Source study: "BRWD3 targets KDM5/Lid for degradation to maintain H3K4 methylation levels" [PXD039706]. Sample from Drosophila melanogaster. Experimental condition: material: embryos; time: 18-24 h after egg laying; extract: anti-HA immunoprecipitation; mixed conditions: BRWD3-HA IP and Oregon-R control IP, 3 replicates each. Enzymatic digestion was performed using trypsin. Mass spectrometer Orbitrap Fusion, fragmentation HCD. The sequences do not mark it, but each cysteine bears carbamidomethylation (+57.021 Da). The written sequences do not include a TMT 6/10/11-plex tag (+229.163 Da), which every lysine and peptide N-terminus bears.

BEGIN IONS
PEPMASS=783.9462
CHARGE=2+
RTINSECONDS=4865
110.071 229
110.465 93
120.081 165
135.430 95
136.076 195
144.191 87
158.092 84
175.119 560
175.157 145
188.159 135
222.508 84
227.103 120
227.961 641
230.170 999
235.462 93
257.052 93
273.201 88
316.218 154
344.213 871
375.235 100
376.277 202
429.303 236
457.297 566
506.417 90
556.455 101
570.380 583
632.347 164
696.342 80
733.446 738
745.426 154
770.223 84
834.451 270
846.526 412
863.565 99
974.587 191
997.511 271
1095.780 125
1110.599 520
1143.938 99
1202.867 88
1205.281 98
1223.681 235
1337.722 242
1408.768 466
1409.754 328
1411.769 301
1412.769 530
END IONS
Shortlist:
1. NILYLQMSSLR (0.99)
Modified residues: only the fixed ones
Chemical formula: C67[13C]4H120N17[15N]O19S
Calculated monoisotopic mass: 1565.8802 Da
Error: -1.5 ppm
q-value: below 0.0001
Stretches of unproven order: M7-S8, S9-L10
Explained peaks:
| m/z | ion |
|---|---|
| 175.119 | y1 |
| 375.235 | y3 |
| 834.451 | y7 |
| 997.511 | y8 |
| 1110.599 | y9 |
| 1223.681 | y10 |
| 344.213 | b1 |
| 457.297 | b2 |
| 570.380 | b3 |
| 733.446 | b4 |
| 846.526 | b5 |
| 974.587 | b6 |
| 158.092 | y1-NH3 |
| 316.218 | a1 |
| 429.303 | a2 |
| 136.076 | imm(Y) |
| 230.170 | tag ion |